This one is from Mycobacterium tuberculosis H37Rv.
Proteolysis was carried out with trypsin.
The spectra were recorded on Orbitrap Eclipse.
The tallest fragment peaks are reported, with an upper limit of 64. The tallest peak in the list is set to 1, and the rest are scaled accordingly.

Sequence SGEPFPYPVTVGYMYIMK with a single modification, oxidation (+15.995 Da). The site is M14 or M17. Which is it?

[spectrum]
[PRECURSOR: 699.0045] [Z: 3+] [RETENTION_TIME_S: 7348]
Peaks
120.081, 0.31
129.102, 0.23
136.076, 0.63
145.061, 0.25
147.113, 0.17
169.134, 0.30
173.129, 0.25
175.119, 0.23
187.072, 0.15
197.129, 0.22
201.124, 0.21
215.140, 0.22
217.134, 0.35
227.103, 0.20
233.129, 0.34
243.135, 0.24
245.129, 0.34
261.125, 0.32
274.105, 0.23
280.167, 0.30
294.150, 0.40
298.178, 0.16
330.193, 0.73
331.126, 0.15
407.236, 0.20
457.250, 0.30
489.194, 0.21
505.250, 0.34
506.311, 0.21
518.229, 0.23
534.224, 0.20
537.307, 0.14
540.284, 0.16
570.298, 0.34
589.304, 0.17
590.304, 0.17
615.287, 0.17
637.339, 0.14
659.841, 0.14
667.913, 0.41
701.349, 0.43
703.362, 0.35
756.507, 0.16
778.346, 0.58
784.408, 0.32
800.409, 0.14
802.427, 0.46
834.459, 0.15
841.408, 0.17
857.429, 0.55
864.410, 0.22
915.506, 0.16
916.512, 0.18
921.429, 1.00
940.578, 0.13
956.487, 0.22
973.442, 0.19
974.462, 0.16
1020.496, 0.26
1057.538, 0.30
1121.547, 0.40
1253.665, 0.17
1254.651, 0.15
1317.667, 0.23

SGEPFPYPVTVGYMYIM(+15.99)K, modified at M17. What is seen for y2 at 294.150, y3 at 407.236 and y4 at 570.298 fits M17 and does not fit M14.

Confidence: near certain, 99%
Assignments:
147.113 y1
294.150 y2
407.236 y3
570.298 y4
701.349 y5
864.410 y6
921.429 y7
1020.496 y8
1121.547 y9
1317.667 y11
145.061 b2
274.105 b3
518.229 b5
615.287 b6
778.346 b7
974.462 b9
129.102 y1-H2O
637.339 y5-CH4SO
800.409 y6-CH4SO
857.429 y7-CH4SO
1253.665 y11-CH4SO
280.167 PVT-H2O internal
298.178 PVT internal
457.250 PYPV internal
505.250 PFPY internal
120.081 Imm-F
136.076 Imm-Y